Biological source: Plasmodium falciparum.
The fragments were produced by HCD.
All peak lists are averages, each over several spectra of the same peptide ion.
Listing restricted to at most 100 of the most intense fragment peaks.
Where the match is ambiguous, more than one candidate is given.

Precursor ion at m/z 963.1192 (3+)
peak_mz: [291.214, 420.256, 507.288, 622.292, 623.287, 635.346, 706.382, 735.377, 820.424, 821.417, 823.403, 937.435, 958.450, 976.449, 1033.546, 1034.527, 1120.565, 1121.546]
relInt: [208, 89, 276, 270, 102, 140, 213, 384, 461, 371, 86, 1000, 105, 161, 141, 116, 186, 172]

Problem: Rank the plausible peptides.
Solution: (itraq4)-ESFNISDPSTSQNDTSNVNAQSEK(itraq4) (confidence 0.99)

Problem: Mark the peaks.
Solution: 291.214: y1+, 420.256: y2+, 507.288: y3+, 622.292: b4+, 623.287: b4+ isotope, 635.346: y4+, 706.382: y5+, 735.377: b5+, 820.424: y6+, 821.417: y6+ isotope, 937.435: b7+, 1033.546: y8+, 1120.565: y9+

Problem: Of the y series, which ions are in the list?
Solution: y1, y2, y3, y4, y5, y6, y8 and y9.